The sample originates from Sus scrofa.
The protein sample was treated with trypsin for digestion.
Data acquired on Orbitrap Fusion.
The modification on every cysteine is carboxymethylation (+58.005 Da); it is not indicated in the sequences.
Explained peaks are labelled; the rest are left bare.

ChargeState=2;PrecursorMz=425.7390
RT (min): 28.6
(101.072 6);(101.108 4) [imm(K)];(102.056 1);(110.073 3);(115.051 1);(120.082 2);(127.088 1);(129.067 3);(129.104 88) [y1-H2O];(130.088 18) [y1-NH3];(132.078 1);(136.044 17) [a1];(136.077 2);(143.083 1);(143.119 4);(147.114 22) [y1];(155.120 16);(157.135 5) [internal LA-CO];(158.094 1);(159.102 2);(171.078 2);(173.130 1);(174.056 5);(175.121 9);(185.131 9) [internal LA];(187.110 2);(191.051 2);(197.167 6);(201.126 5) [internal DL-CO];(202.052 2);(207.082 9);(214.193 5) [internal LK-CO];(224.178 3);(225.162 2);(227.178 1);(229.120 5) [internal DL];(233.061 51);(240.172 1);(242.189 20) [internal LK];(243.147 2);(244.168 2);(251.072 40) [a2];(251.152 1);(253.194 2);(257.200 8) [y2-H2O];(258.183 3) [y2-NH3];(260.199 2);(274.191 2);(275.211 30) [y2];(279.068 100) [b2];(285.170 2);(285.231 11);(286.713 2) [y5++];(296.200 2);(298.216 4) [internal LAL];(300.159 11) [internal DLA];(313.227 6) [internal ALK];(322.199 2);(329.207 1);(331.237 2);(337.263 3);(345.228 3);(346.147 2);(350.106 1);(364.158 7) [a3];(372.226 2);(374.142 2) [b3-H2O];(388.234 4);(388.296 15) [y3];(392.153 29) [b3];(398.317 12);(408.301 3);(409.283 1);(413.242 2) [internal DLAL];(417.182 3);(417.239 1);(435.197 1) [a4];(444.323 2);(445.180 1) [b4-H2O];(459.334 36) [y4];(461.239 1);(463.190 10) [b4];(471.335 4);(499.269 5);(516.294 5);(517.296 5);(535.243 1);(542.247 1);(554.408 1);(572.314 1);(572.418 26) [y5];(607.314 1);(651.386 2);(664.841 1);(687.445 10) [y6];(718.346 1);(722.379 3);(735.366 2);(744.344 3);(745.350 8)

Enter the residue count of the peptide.
The peptide is 7 residues long.

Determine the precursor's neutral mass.
Neutral mass = 2 × (m/z − 1.00728) = 849.463 Da.

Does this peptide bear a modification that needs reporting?
Yes: dioxidation on M1.

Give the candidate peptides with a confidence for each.
M(diox)DLALKK (confidence 90%)

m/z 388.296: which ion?
Identity of m/z 388.296: y3 - the last 3 residues (LKK), charge 1+.

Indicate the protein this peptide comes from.
Collagen alpha-5(VI) chain (COL6A5, A0A8D1H7U8), residues 1077 to 1083; it is shared, with other genes numbering 12.

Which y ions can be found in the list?
y1, y2, y3, y4, y5 and y6.

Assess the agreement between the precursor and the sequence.
Against the calculated m/z of 425.7388, the error is +0.5 ppm.